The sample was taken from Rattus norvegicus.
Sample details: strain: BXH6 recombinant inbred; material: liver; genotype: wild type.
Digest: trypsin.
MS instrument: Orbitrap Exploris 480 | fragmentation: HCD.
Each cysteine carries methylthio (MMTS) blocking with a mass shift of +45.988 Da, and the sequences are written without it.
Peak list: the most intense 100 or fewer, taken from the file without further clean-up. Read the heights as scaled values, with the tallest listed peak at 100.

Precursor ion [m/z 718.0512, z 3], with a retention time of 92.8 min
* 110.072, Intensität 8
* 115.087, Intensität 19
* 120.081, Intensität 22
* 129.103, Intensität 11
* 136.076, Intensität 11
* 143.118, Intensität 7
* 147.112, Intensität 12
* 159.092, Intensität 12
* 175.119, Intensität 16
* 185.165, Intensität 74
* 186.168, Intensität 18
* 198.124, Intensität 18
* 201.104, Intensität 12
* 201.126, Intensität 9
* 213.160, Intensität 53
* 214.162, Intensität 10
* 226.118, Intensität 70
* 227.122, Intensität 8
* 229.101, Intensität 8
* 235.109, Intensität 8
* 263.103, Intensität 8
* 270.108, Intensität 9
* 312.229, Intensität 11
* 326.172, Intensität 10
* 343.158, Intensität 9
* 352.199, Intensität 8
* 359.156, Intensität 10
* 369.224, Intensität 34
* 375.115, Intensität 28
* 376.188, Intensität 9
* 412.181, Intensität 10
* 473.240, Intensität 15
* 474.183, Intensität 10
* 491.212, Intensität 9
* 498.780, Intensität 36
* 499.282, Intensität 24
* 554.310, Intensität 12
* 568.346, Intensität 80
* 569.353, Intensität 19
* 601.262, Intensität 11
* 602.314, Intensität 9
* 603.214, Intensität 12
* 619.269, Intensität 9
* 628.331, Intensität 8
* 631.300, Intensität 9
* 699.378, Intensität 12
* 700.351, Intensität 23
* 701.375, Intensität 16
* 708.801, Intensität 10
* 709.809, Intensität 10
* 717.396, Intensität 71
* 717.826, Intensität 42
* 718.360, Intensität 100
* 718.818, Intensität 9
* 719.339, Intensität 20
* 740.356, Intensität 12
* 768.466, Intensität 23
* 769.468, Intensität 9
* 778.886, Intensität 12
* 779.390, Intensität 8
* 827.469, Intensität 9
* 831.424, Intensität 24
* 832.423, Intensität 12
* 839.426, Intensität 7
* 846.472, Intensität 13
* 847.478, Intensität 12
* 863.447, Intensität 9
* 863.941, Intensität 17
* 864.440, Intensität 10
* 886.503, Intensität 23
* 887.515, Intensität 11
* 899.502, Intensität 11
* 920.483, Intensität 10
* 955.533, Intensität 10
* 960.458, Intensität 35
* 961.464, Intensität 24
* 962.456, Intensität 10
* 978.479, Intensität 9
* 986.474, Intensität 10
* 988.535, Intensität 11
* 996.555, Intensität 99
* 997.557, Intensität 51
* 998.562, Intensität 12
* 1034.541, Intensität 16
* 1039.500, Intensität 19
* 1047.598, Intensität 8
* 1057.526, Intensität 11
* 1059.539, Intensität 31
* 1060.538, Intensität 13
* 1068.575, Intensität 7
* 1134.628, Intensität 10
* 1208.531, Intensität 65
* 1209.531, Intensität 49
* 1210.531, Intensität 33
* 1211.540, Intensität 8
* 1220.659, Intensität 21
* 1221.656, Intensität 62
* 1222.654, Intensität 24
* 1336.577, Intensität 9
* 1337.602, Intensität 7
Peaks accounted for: 147.112: y1 +K; 568.346: y5; 768.466: y7 +SL; 899.502: y8 +M; 996.555: y9 +P; 498.780: y9++; 359.156: b4; 986.474: b11; 1057.526: b12 +A; 129.103: y1-H2O; 988.535: y20-H2O++; 270.108: b3-H2O; 412.181: b5-H2O; 740.356: b9-H2O; 839.426: b10-H2O; 1039.500: b12-H2O; 499.282: y9++ isotope; 569.353: y5 isotope; 769.468: y7 isotope; 997.557: y9 isotope; 998.562: y9 2nd isotope
ID: GTEAAGATVVEAVPMSLPPQVK - 0.99
Chemical formula: C94H158N24O31S | Share of listed intensity explained: 24% | From protein: Alpha-1-antiproteinase (Serpina1, P17475) | Residues: 362-383 | Organism: Rattus norvegicus | Observed mass: 2151.132 Da | Order not fixed by the main ion series: G1-A4, A5-E11, S16-L17, P18-V21